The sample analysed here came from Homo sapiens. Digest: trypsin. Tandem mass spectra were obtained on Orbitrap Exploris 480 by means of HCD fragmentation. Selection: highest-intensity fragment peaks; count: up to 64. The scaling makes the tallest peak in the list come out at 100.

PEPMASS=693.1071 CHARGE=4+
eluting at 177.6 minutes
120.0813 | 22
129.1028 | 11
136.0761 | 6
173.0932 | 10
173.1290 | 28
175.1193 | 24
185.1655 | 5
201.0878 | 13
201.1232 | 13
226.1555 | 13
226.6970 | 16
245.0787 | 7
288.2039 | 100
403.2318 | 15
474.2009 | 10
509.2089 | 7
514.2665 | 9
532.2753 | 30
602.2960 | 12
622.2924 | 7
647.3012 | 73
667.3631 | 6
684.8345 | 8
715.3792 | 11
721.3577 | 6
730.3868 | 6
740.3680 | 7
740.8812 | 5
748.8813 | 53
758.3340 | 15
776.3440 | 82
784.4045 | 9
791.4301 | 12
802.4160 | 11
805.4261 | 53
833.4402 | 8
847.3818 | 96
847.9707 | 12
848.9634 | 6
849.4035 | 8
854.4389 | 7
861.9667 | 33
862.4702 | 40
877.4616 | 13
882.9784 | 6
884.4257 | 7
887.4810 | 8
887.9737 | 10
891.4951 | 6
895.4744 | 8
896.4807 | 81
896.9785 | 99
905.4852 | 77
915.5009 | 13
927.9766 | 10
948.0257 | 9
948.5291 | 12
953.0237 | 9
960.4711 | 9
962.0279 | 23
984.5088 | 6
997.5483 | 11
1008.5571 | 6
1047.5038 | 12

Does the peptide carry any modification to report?
None.

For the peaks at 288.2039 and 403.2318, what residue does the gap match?
The two peaks differ by 115.0279; this matches aspartate (D), residue mass 115.0269.

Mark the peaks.
immonium F = 120.0813, immonium Y = 136.0761, internal AE-CO = 173.0932, internal IS-CO = 173.1290, y1 = 175.1193, internal AE = 201.0878, internal IS = 201.1232, b2 = 226.1555, internal ED = 245.0787, y2 = 288.2039, y3 = 403.2318, internal PGGFD = 474.2009, y4-H2O = 514.2665, y4 = 532.2753, b6 = 602.2960, y5 = 647.3012, b7 = 715.3792, b13-NH3²⁺ = 740.3680, b13²⁺ = 748.8813, y6-H2O = 758.3340, y6 = 776.3440, b8-H2O = 784.4045, b8 = 802.4160, b14²⁺ = 805.4261, y7 = 847.3818, y14²⁺ = 854.4389, b15²⁺ = 861.9667, b15²⁺ 13C = 862.4702, b16-H2O²⁺ = 896.4807, b16-NH3²⁺ = 896.9785, b16²⁺ = 905.4852, b9 = 915.5009, y15²⁺ = 927.9766, b17-H2O²⁺ = 953.0237, y8 = 960.4711, b17²⁺ = 962.0279, y16²⁺ = 984.5088, b18²⁺ = 997.5483, y9 = 1047.5038

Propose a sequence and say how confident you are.
KPGGFDISLFYRDIISIAEDEDLR
How sure: almost certain

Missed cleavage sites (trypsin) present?
Missed cleavage count: 1; located after R12.